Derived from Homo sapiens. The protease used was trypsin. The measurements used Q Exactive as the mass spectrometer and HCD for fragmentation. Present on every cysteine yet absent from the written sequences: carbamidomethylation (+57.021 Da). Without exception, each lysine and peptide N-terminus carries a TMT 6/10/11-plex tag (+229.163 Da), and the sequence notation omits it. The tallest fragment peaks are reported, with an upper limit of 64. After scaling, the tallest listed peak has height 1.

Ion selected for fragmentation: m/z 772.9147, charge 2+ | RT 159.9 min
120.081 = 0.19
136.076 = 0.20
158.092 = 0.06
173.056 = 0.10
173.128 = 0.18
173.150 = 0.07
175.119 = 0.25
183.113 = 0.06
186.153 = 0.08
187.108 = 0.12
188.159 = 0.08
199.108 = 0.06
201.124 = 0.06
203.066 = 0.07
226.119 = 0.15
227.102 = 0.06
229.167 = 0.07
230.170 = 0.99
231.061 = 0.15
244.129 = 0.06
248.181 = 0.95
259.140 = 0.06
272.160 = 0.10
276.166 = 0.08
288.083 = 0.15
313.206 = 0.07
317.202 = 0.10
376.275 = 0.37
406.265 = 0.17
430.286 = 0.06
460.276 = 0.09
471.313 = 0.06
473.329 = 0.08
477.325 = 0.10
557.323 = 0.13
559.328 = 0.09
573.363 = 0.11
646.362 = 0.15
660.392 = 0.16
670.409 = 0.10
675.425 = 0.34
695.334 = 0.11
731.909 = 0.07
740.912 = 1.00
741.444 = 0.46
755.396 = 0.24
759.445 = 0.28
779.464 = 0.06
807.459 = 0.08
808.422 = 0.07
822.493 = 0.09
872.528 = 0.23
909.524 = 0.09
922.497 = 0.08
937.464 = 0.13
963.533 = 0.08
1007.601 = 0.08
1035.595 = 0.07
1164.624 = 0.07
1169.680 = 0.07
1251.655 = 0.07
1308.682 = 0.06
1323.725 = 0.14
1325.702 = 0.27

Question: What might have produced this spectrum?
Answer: SLESLIYM[+15.9949]STR (99%)

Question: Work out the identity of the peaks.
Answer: {"imm(Y)": 136.076, "y1-NH3": 158.092, "y1": 175.119, "cleaved tag": 230.170, "y2-NH3": 259.140, "y2": 276.166, "b1": 317.202, "b2": 430.286, "b3": 559.328, "b4": 646.362, "p-CH4SO++": 740.912, "b5": 759.445, "b6": 872.528, "y8-CH4SO": 922.497, "a7": 1007.601, "b7": 1035.595, "b8-H2O": 1164.624, "b9-H2O": 1251.655}
Probably mixed in: M[+15.9949]FLSFPTTK [z=2] - y1 376.275, y2 477.325, y4 675.425, y5 822.493, y6 909.524, y8 1169.680